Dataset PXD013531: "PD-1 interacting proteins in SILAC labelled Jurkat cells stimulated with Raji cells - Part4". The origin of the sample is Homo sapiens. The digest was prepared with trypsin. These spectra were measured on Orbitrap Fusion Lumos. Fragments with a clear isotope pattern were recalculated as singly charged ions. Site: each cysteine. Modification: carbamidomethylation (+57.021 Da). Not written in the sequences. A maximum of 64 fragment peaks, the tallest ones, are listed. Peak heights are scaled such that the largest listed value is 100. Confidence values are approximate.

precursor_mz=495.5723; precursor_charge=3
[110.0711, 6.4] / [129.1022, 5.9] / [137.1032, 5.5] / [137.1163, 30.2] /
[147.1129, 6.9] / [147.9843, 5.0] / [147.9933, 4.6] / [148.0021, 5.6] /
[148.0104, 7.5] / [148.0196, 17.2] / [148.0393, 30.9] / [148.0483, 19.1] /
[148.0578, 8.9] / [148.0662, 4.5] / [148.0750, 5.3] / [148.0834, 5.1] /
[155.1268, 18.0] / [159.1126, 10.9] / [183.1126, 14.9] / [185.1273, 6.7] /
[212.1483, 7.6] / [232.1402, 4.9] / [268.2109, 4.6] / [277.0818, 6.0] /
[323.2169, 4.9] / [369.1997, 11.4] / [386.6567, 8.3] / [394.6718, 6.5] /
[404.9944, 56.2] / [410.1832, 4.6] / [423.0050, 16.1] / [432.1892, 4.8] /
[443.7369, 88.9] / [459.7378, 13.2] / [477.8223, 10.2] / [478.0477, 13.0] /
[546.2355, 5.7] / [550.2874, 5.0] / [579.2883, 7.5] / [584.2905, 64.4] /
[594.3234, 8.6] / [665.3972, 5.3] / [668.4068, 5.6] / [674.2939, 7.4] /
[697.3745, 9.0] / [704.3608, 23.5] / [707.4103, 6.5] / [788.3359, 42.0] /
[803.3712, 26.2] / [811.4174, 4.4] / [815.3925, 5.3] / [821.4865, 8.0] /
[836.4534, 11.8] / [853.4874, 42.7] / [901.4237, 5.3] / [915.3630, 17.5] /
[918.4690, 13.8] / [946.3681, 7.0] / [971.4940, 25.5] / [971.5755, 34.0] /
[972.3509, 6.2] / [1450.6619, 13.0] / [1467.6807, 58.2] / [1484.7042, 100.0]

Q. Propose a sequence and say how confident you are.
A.
- EREMQNLSQHGR - 0.99

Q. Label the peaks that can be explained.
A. 1484.7042 precursor, 584.2905 y5, 788.3359 b6, 369.1997 y3, 697.3745 y6, 674.2939 b5, 394.6718 b6²⁺, 110.0711 Imm-H, 546.2355 b4, 901.4237 b7, 232.1402 y2, 811.4174 y7

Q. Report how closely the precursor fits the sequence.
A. Calculated m/z 495.5723 implies an error of 0.0 ppm.